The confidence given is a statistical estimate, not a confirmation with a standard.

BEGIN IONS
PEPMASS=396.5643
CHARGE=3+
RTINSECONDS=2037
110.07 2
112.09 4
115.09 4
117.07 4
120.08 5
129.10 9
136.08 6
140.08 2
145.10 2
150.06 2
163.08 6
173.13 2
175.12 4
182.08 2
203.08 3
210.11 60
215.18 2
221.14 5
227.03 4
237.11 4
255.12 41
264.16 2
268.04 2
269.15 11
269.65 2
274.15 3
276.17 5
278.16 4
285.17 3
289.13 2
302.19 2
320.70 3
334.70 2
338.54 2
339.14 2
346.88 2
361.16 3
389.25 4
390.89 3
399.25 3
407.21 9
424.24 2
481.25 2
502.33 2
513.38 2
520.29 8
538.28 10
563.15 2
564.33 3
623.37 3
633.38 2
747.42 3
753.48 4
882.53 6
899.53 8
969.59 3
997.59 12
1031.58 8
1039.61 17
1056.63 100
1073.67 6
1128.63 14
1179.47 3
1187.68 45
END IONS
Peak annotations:
- Imm-R-NH3, 112.09
- y1+, 150.06
- b3++, 221.14
- b4-H2O++, 269.15
- b4-NH3++, 269.65
- b4++, 278.16
- b2+, 285.17
- y2-NH3+, 289.13
- b5++, 334.70
- p-NH3+++, 390.89
- y3+, 407.21
- b3-NH3+, 424.24
- y4+, 520.29
- b4-NH3+, 538.28
- y5+, 633.38
- y6+, 747.42
- b7+, 882.53
- y8+, 1031.58
- p+, 1187.68
Peptide: RQRNLLTRM (99%)
Monoisotopic mass: 1186.6717 Da
Mass error: -0.5 ppm
Matched intensity: 26%
Species: Homo sapiens
Observed mass: 1186.671 Da
Order not fixed by the main ion series: none

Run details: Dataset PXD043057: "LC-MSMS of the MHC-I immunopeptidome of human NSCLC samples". The origin of the sample is Homo sapiens. Experimental condition: material: lung tumor tissue; clinical group: non-small cell lung carcinoma; extract: MHC class I immunoprecipitation (W6/32), eluted peptides. There was no protease digestion in this experiment. What were the spectra measured on? orbitrap.